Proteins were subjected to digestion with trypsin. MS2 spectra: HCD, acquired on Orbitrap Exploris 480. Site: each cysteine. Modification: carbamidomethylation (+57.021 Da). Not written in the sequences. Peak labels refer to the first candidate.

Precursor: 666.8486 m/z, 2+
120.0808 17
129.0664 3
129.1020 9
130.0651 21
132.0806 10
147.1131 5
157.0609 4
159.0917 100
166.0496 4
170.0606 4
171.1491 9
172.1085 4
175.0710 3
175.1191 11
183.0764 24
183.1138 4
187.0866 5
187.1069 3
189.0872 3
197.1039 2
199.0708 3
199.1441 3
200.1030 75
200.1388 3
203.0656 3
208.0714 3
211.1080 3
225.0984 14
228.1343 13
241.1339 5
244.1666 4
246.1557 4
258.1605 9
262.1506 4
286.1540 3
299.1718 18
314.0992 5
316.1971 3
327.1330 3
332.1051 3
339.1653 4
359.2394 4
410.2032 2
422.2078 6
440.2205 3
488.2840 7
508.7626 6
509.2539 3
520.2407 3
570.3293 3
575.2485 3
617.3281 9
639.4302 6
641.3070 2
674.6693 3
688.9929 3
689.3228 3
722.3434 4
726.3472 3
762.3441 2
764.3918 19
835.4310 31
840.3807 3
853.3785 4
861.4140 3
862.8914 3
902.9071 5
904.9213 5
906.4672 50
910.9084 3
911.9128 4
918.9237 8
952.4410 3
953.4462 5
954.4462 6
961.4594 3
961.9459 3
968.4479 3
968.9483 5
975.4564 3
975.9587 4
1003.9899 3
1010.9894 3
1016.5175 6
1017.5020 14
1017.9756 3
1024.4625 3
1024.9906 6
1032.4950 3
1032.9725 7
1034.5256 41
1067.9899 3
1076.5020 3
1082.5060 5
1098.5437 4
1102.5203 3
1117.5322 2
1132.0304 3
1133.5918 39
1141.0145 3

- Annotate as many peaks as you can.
  120.0808	imm(F)
172.1085	a2
175.1191	y1
183.0764	b2-NH3
200.1030	b2
200.1388	QV-CO internal
228.1343	QV internal
246.1557	y2
299.1718	b3
359.2394	y3
410.2032	b4-NH3
488.2840	y4
508.7626	y9-H2O(2+)
509.2539	y9-NH3(2+)
617.3281	y5
764.3918	y6
835.4310	y7
906.4672	y8
1016.5175	y9-H2O
1017.5020	y9-NH3
1034.5256	y9
1133.5918	y10

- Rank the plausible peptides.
  AQVQAAFEEIAR (0.99)

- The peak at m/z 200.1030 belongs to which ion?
  m/z 200.1030 is identified as b2, representing the first 2 residues (AQ), charge 1+.

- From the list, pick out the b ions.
  b2 and b3.